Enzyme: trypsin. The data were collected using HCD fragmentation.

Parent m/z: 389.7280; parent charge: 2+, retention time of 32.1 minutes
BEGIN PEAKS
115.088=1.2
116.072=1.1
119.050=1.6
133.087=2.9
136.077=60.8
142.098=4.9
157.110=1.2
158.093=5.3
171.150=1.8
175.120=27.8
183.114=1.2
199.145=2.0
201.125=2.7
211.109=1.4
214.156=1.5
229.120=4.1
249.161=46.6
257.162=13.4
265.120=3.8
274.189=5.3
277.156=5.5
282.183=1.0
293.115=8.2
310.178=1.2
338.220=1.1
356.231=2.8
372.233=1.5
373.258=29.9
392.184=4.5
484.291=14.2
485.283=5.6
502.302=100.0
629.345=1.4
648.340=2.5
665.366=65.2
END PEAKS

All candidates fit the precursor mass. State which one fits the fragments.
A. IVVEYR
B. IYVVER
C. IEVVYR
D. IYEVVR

Answer: D

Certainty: 98%
Peak annotations: 136.077: Y immonium; 157.110: y1-H2O; 158.093: y1-NH3; 171.150: int(VV-CO); 175.120: y1; 199.145: int(VV); 201.125: int(EV-CO); 211.109: int(EV-H2O); 229.120: int(EV); 249.161: a2; 257.162: y2-NH3; 265.120: int(YE-CO); 274.189: y2; 277.156: b2; 293.115: int(YE); 356.231: y3-NH3; 373.258: y3; 392.184: int(YEV); 484.291: y4-H2O; 502.302: y4; 648.340: y5-NH3; 665.366: y5